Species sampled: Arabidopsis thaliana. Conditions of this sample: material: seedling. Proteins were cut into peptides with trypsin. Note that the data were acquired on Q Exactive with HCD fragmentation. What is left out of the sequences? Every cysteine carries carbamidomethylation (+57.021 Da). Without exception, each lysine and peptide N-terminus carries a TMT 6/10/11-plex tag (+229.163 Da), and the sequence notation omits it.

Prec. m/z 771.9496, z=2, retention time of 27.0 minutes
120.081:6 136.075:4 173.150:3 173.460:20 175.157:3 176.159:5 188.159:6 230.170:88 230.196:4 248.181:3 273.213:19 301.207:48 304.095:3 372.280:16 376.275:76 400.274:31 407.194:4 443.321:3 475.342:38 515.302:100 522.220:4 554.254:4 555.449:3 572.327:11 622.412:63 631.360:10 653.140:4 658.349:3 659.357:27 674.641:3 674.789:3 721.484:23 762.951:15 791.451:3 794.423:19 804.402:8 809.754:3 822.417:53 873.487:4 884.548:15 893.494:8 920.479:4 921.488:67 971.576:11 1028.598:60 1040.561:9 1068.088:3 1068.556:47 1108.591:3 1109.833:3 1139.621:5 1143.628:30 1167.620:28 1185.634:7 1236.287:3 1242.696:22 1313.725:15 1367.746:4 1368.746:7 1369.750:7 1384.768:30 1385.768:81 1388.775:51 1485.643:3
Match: AVDGSYVFVK
Probability: 99%
Alternatives: nothing close
Mods: only the fixed ones
Molecular formula: C67[13C]8H117N13[15N]2O19
Precursor error: -0.8 ppm
Backbone bonds with an ion: 9 of 9
Protein: Guanosine nucleotide diphosphate dissociation inhibitor 2 (GDI2, O24653)
Protein's organism: Arabidopsis thaliana
Fragment matches: 376.275 y1; 475.342 y2; 622.412 y3; 721.484 y4; 884.548 y5; 971.576 y6; 1028.598 y7; 1143.628 y8; 1242.696 y9; 301.207 b1; 400.274 b2; 515.302 b3; 572.327 b4; 659.357 b5; 822.417 b6; 921.488 b7; 1068.556 b8; 1167.620 b9; 804.402 b6-H2O; 273.213 a1; 372.280 a2; 631.360 a5; 794.423 a6; 893.494 a7; 1040.561 a8; 762.951 parent-H2O++; 407.194 internal-GSYV; 120.081 F immonium; 136.075 Y immonium; 230.170 intact tag